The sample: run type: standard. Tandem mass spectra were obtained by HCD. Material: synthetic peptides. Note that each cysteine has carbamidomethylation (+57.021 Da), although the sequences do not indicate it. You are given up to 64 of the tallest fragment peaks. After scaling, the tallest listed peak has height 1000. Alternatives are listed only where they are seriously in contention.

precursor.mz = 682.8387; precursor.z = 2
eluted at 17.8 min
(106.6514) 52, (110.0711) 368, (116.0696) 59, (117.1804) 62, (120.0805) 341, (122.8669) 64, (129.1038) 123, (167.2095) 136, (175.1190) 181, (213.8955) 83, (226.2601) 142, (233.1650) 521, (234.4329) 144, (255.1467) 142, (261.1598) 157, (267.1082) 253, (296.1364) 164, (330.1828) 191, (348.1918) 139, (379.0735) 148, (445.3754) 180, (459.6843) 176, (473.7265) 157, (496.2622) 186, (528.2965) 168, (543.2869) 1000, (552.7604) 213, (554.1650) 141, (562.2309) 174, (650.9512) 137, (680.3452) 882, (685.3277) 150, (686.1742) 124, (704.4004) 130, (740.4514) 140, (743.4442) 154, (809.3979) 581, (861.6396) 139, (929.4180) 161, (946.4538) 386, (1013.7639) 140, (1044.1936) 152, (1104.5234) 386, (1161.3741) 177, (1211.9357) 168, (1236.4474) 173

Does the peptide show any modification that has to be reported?
No, none.

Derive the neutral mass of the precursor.
The expression (m/z − 1.00728) × 2 evaluates to 1363.663 Da.

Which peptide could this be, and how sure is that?
FLSAHEHPSSPR
Match confidence: firm, 99%

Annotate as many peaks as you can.
110.0711 -> imm(H) | 120.0805 -> imm(F) | 175.1190 -> y1 | 233.1650 -> a2 | 255.1467 -> y2-NH3 | 261.1598 -> b2 | 267.1082 -> int(HE) | 296.1364 -> int(SAH) | 330.1828 -> b3-H2O | 348.1918 -> b3 | 473.7265 -> y8^2+ | 543.2869 -> y5 | 552.7604 -> y10^2+ | 680.3452 -> y6 | 685.3277 -> b6 | 809.3979 -> y7 | 929.4180 -> y8-NH3 | 946.4538 -> y8 | 1104.5234 -> y10

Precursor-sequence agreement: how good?
With a calculated m/z of 682.8389, the error comes to -0.3 ppm.

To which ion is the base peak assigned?
The annotation at m/z 543.2869 is y5, which stands for the last 5 residues (PSSPR), charge 1+.

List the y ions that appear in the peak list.
y1, y5, y6, y7, y8 and y10.